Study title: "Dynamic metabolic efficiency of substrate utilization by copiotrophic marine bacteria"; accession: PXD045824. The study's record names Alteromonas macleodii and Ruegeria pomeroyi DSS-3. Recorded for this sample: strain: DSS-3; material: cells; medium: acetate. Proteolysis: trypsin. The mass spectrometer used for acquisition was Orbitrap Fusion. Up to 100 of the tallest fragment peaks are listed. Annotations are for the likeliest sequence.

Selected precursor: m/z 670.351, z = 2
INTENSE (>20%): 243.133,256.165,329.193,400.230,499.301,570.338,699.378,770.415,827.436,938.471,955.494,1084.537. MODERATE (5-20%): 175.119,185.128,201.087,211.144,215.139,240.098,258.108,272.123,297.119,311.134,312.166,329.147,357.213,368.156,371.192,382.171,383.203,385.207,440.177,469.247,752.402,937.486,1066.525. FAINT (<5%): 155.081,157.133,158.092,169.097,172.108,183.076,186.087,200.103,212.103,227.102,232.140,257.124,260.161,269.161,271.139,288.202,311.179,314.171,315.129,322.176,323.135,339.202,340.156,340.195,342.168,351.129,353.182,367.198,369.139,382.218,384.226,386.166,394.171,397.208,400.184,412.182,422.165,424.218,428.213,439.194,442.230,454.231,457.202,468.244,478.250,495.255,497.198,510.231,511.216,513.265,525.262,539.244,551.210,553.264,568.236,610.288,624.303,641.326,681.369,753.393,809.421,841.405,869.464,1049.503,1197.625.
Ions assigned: 175.119 = y1; 232.140 = y2; 329.193 = y3; 400.230 = y4; 499.301 = y5; 570.338 = y6; 699.378 = y7; 770.415 = y8; 827.436 = y9; 955.494 = y10; 478.250 = y10++; 1084.537 = y11; 1197.625 = y12; 256.165 = b3; 385.207 = b4; 513.265 = b5; 641.326 = b7; 841.405 = b9; 158.092 = y1-NH3; 312.166 = y3-NH3; 382.218 = y4-H2O; 383.203 = y4-NH3; 681.369 = y7-H2O; 752.402 = y8-H2O; 753.393 = y8-NH3; 809.421 = y9-H2O; 937.486 = y10-H2O; 938.471 = y10-NH3; 469.247 = y10-H2O++; 1066.525 = y11-H2O; 367.198 = b4-H2O; 495.255 = b5-H2O; 553.264 = b6-NH3; 624.303 = b7-NH3; 357.213 = a4; 155.081 = int(PG); 157.133 = int(AL-CO); 169.097 = int(AP); 183.076 = int(AE-H2O); 185.128 = int(AL); 186.087 = int(QG); 201.087 = int(AE); 215.139 = int(LE-CO); 240.098 = int(EQ-H2O); 243.133 = int(LE); 257.124 = int(QGA); 258.108 = int(EQ); 272.123 = int(AEA); 297.119 = int(EQG-H2O); 314.171 = int(ALE); 315.129 = int(EQG); 329.147 = int(GAEA); 339.202 = int(AVAP); 353.182 = int(LEQ-H2O); 371.192 = int(LEQ); 386.166 = int(EQGA); 428.213 = int(LEQG); 442.230 = int(ALEQ)
Shortlist: {"AALEQGAEAVAPGR": "confident, 99%"}
Formula: C56H94N18O20
Backbone bonds with an ion: 12 of 13
From protein: Amidase, hydantoinase/carbamoylase family (SPO3304, Q5LNA8)
Protein positions: 321-334
Protein's organism: Ruegeria pomeroyi
Measured neutral mass: 1338.687 Da
Residues whose order the peaks leave open: none